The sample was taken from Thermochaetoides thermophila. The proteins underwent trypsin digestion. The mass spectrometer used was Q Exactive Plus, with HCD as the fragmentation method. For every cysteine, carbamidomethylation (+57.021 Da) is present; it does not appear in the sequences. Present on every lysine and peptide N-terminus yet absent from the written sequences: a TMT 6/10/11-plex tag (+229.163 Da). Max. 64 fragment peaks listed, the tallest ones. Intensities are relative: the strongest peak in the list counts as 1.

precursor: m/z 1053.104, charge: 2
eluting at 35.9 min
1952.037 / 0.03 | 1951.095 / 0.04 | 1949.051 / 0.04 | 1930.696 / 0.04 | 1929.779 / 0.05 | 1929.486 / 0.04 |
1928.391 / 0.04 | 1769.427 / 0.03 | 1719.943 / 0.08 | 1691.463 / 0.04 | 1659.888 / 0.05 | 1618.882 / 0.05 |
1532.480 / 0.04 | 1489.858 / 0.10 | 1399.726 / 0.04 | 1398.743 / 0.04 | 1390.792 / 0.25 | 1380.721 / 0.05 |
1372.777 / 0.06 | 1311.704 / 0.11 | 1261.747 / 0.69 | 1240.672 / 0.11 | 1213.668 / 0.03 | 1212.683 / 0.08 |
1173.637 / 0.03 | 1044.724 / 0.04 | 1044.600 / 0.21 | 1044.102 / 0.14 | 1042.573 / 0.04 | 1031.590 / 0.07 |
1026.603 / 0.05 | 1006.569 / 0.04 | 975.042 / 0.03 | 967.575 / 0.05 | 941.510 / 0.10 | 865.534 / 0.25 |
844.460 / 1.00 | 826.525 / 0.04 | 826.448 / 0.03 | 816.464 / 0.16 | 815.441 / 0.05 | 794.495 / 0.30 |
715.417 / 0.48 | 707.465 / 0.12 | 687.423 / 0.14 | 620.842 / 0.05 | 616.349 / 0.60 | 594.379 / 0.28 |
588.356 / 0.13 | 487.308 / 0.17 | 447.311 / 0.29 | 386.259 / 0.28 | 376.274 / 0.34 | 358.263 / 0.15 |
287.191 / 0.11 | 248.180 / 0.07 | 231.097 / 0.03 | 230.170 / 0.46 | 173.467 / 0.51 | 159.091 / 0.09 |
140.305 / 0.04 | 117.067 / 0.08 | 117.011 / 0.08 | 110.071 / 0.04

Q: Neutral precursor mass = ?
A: The calculation (m/z − 1.00728) × 2 returns 2104.193 Da.

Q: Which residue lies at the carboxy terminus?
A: Lysine (K)

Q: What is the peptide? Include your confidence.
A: {"GVTEVEPIWASLFAK": "very strong, 99%"}

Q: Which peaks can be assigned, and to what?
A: [(159.091, "immonium W"), (230.170, "whole tag"), (231.097, "TE internal"), (287.191, "b1"), (358.263, "a2"), (376.274, "y1"), (386.259, "b2"), (447.311, "y2"), (487.308, "b3"), (588.356, "a4"), (594.379, "y3"), (616.349, "b4"), (687.423, "a5"), (707.465, "y4"), (715.417, "b5"), (794.495, "y5"), (816.464, "a6"), (826.448, "b6-H2O"), (844.460, "b6"), (865.534, "y6"), (941.510, "b7"), (1044.102, "prec-H2O++"), (1044.600, "prec-H2O++ isotope"), (1212.683, "a9"), (1240.672, "b9"), (1261.747, "y9"), (1311.704, "b10"), (1372.777, "y10-H2O"), (1380.721, "b11-H2O"), (1390.792, "y10"), (1398.743, "b11"), (1489.858, "y11"), (1719.943, "y13")]

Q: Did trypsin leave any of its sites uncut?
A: There are none.

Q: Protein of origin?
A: Large ribosomal subunit protein P1 (CTHT_0063710, G0SEG9, Chaetomium thermophilum), residues 35 to 49.